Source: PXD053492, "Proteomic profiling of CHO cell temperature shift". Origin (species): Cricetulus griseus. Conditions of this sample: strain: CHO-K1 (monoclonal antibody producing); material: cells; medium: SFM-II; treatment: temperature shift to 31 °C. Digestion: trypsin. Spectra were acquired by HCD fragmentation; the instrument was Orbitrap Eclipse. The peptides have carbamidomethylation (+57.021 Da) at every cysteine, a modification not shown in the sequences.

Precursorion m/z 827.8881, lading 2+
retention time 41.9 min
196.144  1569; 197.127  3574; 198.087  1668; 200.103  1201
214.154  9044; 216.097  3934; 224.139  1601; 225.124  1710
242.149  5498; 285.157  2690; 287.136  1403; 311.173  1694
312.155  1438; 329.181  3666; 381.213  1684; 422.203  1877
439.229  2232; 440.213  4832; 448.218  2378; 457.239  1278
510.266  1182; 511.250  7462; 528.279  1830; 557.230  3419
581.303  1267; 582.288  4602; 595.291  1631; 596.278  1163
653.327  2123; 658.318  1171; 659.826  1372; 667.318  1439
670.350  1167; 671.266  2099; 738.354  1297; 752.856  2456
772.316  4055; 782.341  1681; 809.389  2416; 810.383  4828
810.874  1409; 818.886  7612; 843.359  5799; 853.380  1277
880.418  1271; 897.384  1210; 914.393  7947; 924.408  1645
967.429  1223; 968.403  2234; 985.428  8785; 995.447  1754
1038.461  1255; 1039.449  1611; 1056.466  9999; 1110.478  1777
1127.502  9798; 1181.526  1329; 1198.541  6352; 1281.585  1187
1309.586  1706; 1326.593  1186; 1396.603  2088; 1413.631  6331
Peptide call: QLSQAAAAAATNHTADN (confidence 0.99)
PTMs: none; Monoisotopic mass: 1653.7707 Da; Precursor error: -5.5 ppm; Share of listed intensity explained: 79%; Cleavages seen: 11 of 16; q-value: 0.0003; Source protein: Lysine--tRNA ligase (KARS1, P37879); Residues: 46-62; Precursor neutral mass: 1653.762 Da
Assignments: y5 at 557.230, y6 at 671.266, y7 at 772.316, y8 at 843.359, y9 at 914.393, y10 at 985.428, y11 at 1056.466, y12 at 1127.502, y13 at 1198.541, y14 at 1326.593, y15 at 1413.631, b2 at 242.149, b3 at 329.181, b4 at 457.239, b5 at 528.279, b7 at 670.350, y10-17 at 968.403, y11-18 at 1038.461, y11-17 at 1039.449, y12-17 at 1110.478, y15-17 at 1396.603, b2-18 at 224.139, b2-17 at 225.124, b3-18 at 311.173, b3-17 at 312.155, b4-18 at 439.229, b4-17 at 440.213, b5-18 at 510.266, b5-17 at 511.250, b6-18 at 581.303, b6-17 at 582.288, b7-17 at 653.327, b14-18(2+) at 659.826, b16-18(2+) at 752.856, a2 at 214.154, precursor-18(2+) at 818.886, int SQ-18 at 198.087, int QA at 200.103, int SQ at 216.097, int AAAA at 285.157, int SQA at 287.136